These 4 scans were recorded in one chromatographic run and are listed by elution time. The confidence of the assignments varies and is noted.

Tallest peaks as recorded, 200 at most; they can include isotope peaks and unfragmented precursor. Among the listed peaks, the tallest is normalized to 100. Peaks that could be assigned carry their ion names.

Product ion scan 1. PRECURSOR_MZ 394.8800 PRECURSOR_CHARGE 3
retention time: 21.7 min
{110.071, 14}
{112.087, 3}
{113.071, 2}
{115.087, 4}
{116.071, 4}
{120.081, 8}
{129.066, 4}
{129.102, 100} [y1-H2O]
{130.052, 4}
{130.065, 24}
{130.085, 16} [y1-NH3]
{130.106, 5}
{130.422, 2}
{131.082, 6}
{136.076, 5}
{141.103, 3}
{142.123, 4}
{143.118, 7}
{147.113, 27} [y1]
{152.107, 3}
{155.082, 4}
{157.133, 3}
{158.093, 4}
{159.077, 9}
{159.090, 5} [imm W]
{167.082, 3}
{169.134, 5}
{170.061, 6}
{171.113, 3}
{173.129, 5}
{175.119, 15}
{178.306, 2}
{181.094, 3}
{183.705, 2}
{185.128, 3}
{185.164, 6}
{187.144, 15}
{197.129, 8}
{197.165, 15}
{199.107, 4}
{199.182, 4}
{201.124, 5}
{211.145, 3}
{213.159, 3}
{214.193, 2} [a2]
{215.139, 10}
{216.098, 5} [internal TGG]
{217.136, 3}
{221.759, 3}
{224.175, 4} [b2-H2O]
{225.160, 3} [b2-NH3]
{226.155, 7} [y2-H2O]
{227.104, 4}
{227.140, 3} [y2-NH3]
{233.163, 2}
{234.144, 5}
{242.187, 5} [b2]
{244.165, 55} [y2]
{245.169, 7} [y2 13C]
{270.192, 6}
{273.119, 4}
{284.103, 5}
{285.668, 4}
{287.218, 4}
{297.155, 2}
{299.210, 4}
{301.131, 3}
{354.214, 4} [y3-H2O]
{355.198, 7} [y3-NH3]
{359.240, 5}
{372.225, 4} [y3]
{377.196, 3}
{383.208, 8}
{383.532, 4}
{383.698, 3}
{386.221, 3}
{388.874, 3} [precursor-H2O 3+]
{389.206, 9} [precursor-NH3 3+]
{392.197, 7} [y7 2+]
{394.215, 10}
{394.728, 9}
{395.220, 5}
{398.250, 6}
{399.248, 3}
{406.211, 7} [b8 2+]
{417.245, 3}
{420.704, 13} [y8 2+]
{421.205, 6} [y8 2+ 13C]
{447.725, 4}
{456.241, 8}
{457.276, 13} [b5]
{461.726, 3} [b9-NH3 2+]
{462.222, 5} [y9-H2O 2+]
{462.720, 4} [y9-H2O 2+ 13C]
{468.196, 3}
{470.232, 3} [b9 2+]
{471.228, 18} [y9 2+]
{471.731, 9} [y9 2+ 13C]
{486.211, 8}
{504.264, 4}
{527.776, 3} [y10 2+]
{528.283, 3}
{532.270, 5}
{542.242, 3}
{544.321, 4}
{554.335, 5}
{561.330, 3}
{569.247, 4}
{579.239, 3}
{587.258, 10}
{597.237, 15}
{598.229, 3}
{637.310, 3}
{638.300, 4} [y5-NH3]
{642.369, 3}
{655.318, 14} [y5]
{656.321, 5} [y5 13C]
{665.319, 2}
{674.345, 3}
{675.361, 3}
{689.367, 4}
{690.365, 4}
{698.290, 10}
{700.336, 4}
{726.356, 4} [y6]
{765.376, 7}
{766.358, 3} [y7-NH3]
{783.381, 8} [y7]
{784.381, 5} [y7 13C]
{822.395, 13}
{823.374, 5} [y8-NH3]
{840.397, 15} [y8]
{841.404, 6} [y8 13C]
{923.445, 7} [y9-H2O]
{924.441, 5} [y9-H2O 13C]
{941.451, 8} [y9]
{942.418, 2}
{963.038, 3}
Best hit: KLTGGAN[-17.0265]WQPK
Certainty: likely, 70%

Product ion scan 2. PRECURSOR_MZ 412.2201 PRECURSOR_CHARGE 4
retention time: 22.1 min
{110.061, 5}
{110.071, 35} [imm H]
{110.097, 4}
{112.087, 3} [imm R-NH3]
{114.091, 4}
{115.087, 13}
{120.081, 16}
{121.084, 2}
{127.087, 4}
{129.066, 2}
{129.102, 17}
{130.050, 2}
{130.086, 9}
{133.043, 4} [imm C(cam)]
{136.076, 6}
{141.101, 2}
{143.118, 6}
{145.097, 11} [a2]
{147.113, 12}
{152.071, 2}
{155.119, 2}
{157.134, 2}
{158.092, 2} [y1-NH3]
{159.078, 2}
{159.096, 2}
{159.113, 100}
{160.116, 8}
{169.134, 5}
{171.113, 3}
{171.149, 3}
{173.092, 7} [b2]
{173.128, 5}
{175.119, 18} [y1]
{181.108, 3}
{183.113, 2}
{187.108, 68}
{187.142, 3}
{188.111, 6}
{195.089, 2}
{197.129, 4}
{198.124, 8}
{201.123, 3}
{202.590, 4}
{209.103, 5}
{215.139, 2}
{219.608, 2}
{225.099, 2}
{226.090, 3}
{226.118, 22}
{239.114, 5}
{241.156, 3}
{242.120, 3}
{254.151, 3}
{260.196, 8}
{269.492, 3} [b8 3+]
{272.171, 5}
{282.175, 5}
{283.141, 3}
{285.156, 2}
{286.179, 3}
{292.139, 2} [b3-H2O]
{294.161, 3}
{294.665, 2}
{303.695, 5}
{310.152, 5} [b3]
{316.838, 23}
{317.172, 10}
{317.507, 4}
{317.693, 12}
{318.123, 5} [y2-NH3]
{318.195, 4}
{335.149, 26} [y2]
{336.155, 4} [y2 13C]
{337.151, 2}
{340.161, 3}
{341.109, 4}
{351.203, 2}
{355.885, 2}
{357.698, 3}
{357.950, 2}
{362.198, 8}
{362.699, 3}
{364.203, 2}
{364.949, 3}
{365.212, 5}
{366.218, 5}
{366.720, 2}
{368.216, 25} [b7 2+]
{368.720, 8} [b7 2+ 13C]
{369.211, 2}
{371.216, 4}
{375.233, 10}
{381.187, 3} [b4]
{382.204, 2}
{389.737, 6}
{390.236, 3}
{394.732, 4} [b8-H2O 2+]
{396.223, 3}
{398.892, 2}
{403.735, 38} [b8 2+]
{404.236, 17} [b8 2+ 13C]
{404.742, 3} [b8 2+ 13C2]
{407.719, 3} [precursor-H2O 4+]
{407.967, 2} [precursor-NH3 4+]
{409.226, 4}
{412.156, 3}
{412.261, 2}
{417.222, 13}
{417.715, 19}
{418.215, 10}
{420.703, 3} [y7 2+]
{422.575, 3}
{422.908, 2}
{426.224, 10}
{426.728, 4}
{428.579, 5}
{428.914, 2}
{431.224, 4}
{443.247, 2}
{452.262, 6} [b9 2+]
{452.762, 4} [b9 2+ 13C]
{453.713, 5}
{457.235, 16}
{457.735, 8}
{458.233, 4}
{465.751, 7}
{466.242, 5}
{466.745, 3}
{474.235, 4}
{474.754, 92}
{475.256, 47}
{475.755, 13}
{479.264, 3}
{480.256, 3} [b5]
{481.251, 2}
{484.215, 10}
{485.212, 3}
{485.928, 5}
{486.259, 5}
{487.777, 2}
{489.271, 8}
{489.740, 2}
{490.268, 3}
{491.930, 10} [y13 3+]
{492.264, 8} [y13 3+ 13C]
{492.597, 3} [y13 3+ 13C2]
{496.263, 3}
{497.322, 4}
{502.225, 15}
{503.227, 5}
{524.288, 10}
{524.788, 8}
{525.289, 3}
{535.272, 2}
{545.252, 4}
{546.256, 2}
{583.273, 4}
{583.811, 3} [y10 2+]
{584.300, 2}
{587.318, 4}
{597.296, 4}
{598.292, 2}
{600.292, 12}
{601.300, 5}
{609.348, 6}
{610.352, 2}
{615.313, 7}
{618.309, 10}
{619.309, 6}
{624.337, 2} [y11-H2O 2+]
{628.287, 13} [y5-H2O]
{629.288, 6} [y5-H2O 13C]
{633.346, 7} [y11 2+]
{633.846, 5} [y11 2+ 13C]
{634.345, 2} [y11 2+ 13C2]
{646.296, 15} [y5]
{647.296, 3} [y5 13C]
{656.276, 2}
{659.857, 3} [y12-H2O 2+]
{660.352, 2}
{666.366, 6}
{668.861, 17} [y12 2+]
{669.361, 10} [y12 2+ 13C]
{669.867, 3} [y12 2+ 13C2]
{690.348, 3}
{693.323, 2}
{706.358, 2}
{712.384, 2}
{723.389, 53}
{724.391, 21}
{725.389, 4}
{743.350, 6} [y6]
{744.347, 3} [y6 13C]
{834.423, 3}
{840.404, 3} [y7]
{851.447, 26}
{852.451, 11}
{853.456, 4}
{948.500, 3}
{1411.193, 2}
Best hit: ATHAVVRAPPES[-18.0106]LC[+57.0215]R
Certainty: toss-up, 50%
Lower-ranked matches: ATHAVVRAPPE[-18.0106]SLC[+57.0215]R (long shot, 35%)

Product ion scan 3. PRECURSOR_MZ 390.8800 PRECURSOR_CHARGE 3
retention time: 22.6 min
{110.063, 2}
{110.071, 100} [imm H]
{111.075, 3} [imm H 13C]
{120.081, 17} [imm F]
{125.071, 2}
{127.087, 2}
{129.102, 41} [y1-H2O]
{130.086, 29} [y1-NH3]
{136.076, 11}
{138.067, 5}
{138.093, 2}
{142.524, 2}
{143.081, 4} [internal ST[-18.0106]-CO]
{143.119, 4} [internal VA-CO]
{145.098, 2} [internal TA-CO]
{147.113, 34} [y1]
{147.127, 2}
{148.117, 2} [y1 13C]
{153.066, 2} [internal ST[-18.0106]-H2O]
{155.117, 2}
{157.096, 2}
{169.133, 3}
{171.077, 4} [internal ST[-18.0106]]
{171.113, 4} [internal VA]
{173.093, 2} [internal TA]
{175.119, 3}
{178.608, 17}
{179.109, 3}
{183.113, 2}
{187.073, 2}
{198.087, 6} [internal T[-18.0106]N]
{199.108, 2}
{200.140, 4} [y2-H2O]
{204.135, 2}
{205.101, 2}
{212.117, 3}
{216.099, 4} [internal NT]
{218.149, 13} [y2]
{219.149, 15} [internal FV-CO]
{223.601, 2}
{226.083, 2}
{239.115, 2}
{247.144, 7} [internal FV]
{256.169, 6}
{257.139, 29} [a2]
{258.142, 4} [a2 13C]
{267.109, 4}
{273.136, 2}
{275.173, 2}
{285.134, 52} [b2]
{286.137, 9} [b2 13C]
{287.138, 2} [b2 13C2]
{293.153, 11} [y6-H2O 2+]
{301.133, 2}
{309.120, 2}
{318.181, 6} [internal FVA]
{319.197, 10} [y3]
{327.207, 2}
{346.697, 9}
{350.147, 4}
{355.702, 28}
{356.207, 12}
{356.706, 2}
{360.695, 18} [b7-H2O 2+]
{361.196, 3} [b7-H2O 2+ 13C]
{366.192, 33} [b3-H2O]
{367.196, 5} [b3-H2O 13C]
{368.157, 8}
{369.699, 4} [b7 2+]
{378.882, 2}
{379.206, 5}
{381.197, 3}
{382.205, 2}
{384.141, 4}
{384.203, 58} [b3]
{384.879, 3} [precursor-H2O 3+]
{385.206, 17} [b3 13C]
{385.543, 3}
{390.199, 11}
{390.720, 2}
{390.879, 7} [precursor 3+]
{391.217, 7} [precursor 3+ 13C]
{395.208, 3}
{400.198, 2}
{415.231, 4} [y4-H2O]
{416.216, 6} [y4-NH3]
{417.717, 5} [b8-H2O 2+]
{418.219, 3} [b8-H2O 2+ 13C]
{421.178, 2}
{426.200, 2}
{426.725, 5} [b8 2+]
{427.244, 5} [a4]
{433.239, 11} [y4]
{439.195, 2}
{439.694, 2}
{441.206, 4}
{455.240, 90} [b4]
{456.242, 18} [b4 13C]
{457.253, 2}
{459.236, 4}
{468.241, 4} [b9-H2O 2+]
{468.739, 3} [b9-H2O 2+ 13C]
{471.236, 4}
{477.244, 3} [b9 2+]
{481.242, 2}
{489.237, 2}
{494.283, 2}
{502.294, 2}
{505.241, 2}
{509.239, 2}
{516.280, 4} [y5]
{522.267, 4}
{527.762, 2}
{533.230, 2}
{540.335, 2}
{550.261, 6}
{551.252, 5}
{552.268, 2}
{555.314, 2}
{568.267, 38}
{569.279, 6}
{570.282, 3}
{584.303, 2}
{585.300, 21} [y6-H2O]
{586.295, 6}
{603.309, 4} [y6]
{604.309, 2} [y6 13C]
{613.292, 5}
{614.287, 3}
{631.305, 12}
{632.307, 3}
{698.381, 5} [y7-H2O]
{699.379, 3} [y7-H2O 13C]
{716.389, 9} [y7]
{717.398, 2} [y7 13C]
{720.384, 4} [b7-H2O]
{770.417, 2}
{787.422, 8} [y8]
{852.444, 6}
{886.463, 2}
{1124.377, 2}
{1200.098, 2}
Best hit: HFVALST[-18.0106]NTAK
Certainty: likely, 70%
Lower-ranked matches: HFVALS[-18.0106]TNTAK (long shot, 20%)

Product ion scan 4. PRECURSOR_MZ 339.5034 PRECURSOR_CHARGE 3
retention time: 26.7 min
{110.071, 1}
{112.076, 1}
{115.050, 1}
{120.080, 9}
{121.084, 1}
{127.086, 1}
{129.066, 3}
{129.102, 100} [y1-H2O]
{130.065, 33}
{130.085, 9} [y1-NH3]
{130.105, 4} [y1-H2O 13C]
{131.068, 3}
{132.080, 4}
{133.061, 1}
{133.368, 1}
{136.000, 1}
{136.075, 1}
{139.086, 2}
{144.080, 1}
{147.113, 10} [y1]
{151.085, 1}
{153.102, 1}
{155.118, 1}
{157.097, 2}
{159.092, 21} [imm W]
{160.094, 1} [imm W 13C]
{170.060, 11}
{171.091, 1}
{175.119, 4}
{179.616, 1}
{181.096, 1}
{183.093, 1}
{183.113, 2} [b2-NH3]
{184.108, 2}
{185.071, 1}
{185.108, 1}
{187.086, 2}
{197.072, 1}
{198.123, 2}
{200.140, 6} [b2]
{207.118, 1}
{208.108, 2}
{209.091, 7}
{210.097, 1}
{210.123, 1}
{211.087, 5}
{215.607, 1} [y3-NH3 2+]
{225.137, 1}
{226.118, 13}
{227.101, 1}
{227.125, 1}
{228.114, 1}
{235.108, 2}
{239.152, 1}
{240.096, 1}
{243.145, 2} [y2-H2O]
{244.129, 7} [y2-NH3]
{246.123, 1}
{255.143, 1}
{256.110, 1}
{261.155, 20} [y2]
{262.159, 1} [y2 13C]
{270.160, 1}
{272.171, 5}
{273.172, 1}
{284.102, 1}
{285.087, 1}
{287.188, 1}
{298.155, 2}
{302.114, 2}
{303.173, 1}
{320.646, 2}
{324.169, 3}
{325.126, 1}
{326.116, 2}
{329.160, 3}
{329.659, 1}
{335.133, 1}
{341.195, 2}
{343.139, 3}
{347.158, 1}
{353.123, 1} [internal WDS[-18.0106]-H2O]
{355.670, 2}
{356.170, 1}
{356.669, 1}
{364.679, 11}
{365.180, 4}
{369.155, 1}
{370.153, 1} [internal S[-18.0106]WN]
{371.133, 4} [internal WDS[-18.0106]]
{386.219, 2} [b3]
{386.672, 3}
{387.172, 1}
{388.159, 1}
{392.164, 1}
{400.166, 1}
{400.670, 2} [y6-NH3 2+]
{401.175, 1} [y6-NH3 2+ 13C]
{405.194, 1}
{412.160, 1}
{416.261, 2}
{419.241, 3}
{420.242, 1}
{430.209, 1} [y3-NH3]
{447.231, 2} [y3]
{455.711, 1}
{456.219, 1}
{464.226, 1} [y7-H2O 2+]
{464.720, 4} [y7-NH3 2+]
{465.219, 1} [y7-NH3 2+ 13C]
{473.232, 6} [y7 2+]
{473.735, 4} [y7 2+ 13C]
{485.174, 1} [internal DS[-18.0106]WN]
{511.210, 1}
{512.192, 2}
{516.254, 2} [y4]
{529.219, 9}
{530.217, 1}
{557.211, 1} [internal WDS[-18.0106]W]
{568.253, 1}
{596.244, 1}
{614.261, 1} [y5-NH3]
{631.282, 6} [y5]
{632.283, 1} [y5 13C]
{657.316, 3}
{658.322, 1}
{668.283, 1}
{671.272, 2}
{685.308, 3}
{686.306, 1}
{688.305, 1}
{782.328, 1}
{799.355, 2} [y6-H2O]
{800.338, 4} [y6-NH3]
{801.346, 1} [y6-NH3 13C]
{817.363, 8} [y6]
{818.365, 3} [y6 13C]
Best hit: AKWDS[-18.0106]WNK
Certainty: likely, 70%
Lower-ranked matches: AKWD[-18.0106]SWNK (long shot, 20%)

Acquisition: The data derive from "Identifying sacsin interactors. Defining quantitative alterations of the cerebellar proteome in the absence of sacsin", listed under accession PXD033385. Organisms in this study: Homo sapiens and Mus musculus. The sample: strain: C57BL/6; material: cerebellum; genotype: wild type; extract: whole tissue lysate (8 M urea); method: Orbitrap Exploris 480. The digesting enzyme was trypsin. Fragmentation by HCD.